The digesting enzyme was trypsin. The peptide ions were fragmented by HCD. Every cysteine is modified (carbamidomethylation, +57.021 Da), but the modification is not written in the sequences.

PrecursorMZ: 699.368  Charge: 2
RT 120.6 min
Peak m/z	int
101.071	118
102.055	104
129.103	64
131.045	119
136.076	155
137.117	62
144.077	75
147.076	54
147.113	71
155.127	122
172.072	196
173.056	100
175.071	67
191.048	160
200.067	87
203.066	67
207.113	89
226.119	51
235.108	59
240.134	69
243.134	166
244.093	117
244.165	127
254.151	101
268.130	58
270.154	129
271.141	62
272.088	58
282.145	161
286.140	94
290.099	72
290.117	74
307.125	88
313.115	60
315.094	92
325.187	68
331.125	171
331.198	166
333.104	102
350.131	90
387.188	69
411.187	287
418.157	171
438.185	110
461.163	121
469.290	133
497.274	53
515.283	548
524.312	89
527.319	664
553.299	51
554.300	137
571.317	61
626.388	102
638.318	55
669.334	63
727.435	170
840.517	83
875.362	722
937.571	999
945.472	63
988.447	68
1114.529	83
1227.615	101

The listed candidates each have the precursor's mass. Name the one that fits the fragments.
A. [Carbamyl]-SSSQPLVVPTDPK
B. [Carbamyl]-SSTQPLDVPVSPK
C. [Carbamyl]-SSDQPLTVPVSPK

C, [Carbamyl]-SSDQPLTVPVSPK.

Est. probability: 0.99
Assigned peaks: {"147.113": "y_1", "244.165": "y_2", "331.198": "y_3", "527.319": "y_5", "626.388": "y_6", "727.435": "y_7", "840.517": "y_8", "937.571": "y_9", "469.290": "y_9²⁺", "131.045": "b_1", "333.104": "b_3", "461.163": "b_4", "129.103": "y_1-H2O", "524.312": "y_10-H2O²⁺", "200.067": "b_2-H2O", "315.094": "b_3-H2O", "313.115": "SDQ-H2O internal", "331.125": "SDQ internal", "101.071": "Q immonium"}